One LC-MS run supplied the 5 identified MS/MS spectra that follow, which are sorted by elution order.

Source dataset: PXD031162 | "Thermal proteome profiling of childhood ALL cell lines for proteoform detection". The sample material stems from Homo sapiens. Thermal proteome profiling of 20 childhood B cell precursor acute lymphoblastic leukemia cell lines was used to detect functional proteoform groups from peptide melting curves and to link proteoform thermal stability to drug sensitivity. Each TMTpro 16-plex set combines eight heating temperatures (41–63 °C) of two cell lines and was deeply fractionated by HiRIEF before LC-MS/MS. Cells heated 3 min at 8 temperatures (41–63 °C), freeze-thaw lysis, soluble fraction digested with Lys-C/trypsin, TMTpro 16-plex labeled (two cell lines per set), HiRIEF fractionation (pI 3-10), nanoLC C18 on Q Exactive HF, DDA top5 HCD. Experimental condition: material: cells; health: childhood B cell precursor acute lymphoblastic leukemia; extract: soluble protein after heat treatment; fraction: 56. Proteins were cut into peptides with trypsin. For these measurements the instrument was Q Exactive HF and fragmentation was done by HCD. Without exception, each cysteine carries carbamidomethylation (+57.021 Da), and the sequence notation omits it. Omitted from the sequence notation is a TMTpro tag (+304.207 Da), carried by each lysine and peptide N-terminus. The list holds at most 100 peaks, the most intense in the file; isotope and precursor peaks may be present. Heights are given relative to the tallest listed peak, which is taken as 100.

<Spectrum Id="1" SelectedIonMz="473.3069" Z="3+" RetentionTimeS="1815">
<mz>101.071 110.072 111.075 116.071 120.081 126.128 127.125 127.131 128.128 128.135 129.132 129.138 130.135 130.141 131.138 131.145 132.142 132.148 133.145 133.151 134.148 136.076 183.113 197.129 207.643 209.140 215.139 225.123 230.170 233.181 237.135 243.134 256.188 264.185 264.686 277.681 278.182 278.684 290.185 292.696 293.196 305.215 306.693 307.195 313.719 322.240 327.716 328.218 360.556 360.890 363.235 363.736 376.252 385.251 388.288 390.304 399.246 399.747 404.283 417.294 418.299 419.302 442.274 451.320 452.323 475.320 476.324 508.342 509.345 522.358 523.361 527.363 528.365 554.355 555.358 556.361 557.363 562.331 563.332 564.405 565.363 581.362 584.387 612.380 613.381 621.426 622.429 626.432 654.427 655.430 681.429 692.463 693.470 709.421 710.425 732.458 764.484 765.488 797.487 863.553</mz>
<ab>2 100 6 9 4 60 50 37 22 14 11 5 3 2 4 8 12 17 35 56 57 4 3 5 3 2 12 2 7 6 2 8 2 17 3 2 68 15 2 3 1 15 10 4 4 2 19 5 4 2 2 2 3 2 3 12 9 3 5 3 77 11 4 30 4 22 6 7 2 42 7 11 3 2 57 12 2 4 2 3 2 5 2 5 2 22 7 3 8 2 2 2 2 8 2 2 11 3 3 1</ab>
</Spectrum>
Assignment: LHVE(me)VAK
ID confidence: 90%
Neutral mass: 1416.899 Da
Identified fragments: 110.072 (imm H), 418.299 (b1), 278.182 (b2++), 126.128 (reporter ion), 134.148 (reporter ion), 555.358 (b2), 133.151 (reporter ion), 127.125 (reporter ion), 522.358 (y2), 127.131 (reporter ion), 133.145 (reporter ion), 451.320 (y1), 128.128 (reporter ion), 621.426 (y3), 327.716 (b3++), 132.148 (reporter ion), 278.684 (b2++ iso1), 305.215 (tag ion), 128.135 (reporter ion), 556.361 (b2 iso1), 215.139 (int. VE(me)-CO), 390.304 (a1), 132.142 (reporter ion), 129.132 (reporter ion), 419.302 (b1 iso1), 527.363 (a2), 764.484 (y4), 399.246 (b4++), 654.427 (b3), 131.145 (reporter ion), 243.134 (int. VE(me)), 523.361 (y2 iso1), 622.429 (y3 iso1), 111.075 (imm H iso1), 328.218 (b3++ iso1), 129.138 (reporter ion), 452.323 (y1 iso1), 131.138 (reporter ion), 130.135 (reporter ion), 765.488 (y4 iso1), 399.747 (b4++ iso1), 797.487 (b4), 626.432 (a3), 528.365 (a2 iso1), 237.135 (int. HV), 225.123 (int. VE(me)-H2O), 209.140 (int. HV-CO), 130.141 (reporter ion), 655.430 (b3 iso1), 557.363 (b2 iso2), 863.553 (y5)

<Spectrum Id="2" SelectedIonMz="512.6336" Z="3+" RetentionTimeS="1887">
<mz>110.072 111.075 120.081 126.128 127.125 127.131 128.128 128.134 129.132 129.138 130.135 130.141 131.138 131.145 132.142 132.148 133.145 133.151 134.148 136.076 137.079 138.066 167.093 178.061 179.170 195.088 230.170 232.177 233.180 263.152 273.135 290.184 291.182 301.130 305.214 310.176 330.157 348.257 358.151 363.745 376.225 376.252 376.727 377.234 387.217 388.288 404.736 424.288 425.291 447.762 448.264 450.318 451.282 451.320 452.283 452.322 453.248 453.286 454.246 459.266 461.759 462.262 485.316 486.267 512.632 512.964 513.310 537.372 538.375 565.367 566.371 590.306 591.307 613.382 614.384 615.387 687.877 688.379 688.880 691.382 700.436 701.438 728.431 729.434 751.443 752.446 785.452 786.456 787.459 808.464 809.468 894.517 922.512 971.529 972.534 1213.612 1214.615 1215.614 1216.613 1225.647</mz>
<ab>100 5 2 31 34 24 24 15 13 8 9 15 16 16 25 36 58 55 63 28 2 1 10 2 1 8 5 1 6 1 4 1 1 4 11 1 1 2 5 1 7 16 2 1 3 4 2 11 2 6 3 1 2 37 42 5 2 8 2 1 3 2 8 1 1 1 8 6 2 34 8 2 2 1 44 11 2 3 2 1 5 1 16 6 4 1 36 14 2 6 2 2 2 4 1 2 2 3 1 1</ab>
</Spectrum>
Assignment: FIYGHYK
ID confidence: 99%
Neutral mass: 1534.879 Da
Identified fragments: 110.072 (imm H), 134.148 (reporter ion), 133.145 (reporter ion), 133.151 (reporter ion), 614.384 (y2), 452.283 (b1), 451.320 (y1), 785.452 (b4), 132.148 (reporter ion), 127.125 (reporter ion), 565.367 (b2), 126.128 (reporter ion), 136.076 (imm Y), 132.142 (reporter ion), 128.128 (reporter ion), 127.131 (reporter ion), 131.145 (reporter ion), 728.431 (b3), 131.138 (reporter ion), 128.134 (reporter ion), 130.141 (reporter ion), 786.456 (b4 iso1), 129.132 (reporter ion), 305.214 (tag ion), 424.288 (a1), 615.387 (y2 iso1), 167.093 (int. GH-CO), 130.135 (reporter ion), 566.371 (b2 iso1), 129.138 (reporter ion), 453.286 (b1 iso1), 195.088 (int. GH), 376.225 (y3++), 537.372 (a2), 729.434 (b3 iso1), 808.464 (y4), 452.322 (y1 iso1), 358.151 (int. YGH), 111.075 (imm H iso1), 700.436 (a3), 751.443 (y3), 273.135 (int. HY-CO), 301.130 (int. HY), 971.529 (y5), 461.759 (b5++), 137.079 (imm Y iso1), 787.459 (b4 iso2), 894.517 (a5), 376.727 (y3++ iso1), 922.512 (b5), 120.081 (imm F), 809.468 (y4 iso1), 425.291 (a1 iso1), 462.262 (b5++ iso1), 538.375 (a2 iso1), 404.736 (y4++), 512.632 (p+++), 972.534 (y5 iso1), 486.267 (y5++), 752.446 (y3 iso1), 512.964 (p+++ iso1), 701.438 (a3 iso1)

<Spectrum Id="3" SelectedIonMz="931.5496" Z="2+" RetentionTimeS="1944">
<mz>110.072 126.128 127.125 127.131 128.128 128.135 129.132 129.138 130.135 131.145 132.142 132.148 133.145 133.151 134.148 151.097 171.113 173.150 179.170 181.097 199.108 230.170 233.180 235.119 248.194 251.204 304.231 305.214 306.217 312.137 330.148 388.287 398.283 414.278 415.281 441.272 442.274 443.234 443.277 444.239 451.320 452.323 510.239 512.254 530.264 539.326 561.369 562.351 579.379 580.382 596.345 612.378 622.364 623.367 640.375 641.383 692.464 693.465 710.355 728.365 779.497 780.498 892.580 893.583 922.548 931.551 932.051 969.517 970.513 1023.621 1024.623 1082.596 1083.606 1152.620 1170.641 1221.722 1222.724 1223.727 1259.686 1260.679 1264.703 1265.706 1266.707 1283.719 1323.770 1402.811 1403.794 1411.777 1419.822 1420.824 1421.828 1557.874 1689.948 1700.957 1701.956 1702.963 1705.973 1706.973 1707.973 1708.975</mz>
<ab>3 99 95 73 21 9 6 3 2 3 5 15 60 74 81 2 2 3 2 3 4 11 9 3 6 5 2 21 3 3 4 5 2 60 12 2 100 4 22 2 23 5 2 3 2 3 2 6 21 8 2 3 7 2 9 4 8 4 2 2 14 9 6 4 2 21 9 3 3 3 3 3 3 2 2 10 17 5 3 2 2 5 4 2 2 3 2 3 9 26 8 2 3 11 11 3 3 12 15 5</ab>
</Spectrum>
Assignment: HPTPTMLSIQK picked at isotope +1
ID confidence: 99%
Neutral mass: 1861.085 Da (M+1 peak)
Identified fragments: 442.274 (b1), 126.128 (reporter ion), 127.125 (reporter ion), 134.148 (reporter ion), 133.151 (reporter ion), 127.131 (reporter ion), 414.278 (a1), 133.145 (reporter ion), 1420.824 (y10 iso1), 451.320 (y1), 443.277 (b1 iso1), 128.128 (reporter ion), 579.379 (y2), 305.214 (tag ion), 1222.724 (y8 iso1), 132.148 (reporter ion), 779.497 (y4), 415.281 (a1 iso1), 1221.722 (y8), 128.135 (reporter ion), 1419.822 (y10), 780.498 (y4 iso1), 640.375 (b3), 1421.828 (y10 iso2), 692.464 (y3), 580.382 (y2 iso1), 622.364 (b3-H2O), 892.580 (y5), 129.132 (reporter ion), 562.351 (y2-NH3), 1265.706 (b9-H2O iso1), 452.323 (y1 iso1), 1223.727 (y8 iso2), 132.142 (reporter ion), 330.148 (int. PTM), 893.583 (y5 iso1), 1266.707 (b9-H2O iso2), 693.465 (y3 iso1), 199.108 (int. PT), 443.234 (int. PTML), 641.383 (b3 iso1), 970.513 (b6 iso1), 1024.623 (y6 iso1), 312.137 (int. PTM-H2O), 129.138 (reporter ion), 539.326 (b2), 969.517 (b6), 131.145 (reporter ion), 1023.621 (y6), 612.378 (a3), 181.097 (int. PT-H2O), 1083.606 (b7 iso1), 1082.596 (b7), 110.072 (imm H), 306.217 (tag ion iso1), 623.367 (b3-H2O iso1), 561.369 (y2-H2O), 130.135 (reporter ion), 171.113 (int. PT-CO), 444.239 (int. PTML iso1), 530.264 (int. PTMLS), 1264.703 (b9-H2O)

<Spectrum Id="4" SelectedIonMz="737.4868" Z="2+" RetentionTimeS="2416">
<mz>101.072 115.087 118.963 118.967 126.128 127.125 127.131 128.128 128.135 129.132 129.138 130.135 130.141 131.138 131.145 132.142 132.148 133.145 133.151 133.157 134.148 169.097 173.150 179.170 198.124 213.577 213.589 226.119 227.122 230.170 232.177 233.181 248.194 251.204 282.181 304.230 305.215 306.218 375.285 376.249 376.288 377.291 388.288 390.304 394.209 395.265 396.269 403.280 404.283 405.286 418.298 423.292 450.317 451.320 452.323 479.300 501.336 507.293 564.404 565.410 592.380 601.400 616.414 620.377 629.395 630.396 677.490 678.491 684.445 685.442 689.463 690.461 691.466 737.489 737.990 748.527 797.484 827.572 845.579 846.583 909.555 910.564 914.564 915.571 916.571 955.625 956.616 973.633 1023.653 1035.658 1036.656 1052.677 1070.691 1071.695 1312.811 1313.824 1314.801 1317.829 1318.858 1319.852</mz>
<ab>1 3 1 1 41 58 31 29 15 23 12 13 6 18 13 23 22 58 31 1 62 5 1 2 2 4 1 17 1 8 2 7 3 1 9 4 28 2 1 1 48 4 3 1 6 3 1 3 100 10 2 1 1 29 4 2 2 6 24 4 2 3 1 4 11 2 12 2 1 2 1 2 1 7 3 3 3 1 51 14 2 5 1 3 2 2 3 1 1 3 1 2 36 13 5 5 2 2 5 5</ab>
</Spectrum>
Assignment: VPQPAILK
ID confidence: 99%
Neutral mass: 1472.959 Da
Identified fragments: 404.283 (b1), 134.148 (reporter ion), 127.125 (reporter ion), 133.145 (reporter ion), 845.579 (y5), 376.288 (a1), 126.128 (reporter ion), 1070.691 (y7), 133.151 (reporter ion), 127.131 (reporter ion), 451.320 (y1), 128.128 (reporter ion), 305.215 (tag ion), 564.404 (y2), 132.142 (reporter ion), 129.132 (reporter ion), 132.148 (reporter ion), 131.138 (reporter ion), 226.119 (int. PQ), 128.135 (reporter ion), 846.583 (y5 iso1), 131.145 (reporter ion), 1071.695 (y7 iso1), 130.135 (reporter ion), 129.138 (reporter ion), 677.490 (y3), 629.395 (b3), 405.286 (b1 iso1), 282.181 (int. PAI), 737.489 (p++), 130.141 (reporter ion), 394.209 (int. PQPA), 507.293 (int. PQPAI), 169.097 (int. PA), 910.564 (b6), 452.323 (y1 iso1), 620.377 (int. PQPAIL), 377.291 (a1 iso1), 565.410 (y2 iso1), 601.400 (a3), 737.990 (p++ iso1), 956.616 (y6-NH3), 748.527 (y4), 395.265 (int. PAIL), 797.484 (b5), 198.124 (int. PQ-CO), 630.396 (b3 iso1), 306.218 (tag ion iso1), 501.336 (b2), 678.491 (y3 iso1), 423.292 (y5++), 101.072 (imm Q), 133.157 (reporter ion), 1023.653 (b7), 973.633 (y6), 396.269 (int. PAIL iso1), 227.122 (int. PQ iso1)

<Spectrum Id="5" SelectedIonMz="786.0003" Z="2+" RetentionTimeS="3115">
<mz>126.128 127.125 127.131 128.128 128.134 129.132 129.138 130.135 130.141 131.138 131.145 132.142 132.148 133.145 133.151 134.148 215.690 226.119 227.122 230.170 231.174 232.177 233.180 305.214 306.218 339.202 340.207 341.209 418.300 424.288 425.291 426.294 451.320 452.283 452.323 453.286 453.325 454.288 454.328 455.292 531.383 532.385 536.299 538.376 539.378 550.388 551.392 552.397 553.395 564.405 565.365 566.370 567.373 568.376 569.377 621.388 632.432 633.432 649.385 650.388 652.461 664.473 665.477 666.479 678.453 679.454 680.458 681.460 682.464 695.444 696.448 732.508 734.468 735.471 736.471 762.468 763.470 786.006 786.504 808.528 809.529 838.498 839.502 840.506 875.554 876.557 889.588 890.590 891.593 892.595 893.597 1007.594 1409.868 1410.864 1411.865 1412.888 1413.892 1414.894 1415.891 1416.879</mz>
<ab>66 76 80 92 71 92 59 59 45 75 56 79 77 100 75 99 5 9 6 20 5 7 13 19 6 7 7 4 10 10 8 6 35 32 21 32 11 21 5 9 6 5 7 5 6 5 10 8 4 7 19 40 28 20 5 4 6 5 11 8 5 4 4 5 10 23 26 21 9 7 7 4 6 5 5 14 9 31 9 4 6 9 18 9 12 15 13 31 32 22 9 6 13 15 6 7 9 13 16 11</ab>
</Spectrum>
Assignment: GSSLLLMLK picked at isotope +1
ID confidence: 90%
Neutral mass: 1569.986 Da (M+1 peak)
Identified fragments: 133.145 (reporter ion), 134.148 (reporter ion), 129.132 (reporter ion), 128.128 (reporter ion), 127.131 (reporter ion), 132.142 (reporter ion), 132.148 (reporter ion), 127.125 (reporter ion), 133.151 (reporter ion), 131.138 (reporter ion), 128.134 (reporter ion), 126.128 (reporter ion), 129.138 (reporter ion), 130.135 (reporter ion), 131.145 (reporter ion), 130.141 (reporter ion), 451.320 (y1), 452.323 (y1 iso1), 305.214 (tag ion), 876.557 (b6 iso1), 762.468 (b5), 875.554 (b6), 453.325 (y1 iso2), 649.385 (b4), 763.470 (b5 iso1), 650.388 (b4 iso1), 695.444 (y3), 564.405 (y2), 536.299 (b3), 696.448 (y3 iso1), 734.468 (a5), 306.218 (tag ion iso1), 809.529 (y4 iso1), 735.471 (a5 iso1), 454.328 (y1 iso3), 621.388 (a4), 808.528 (y4)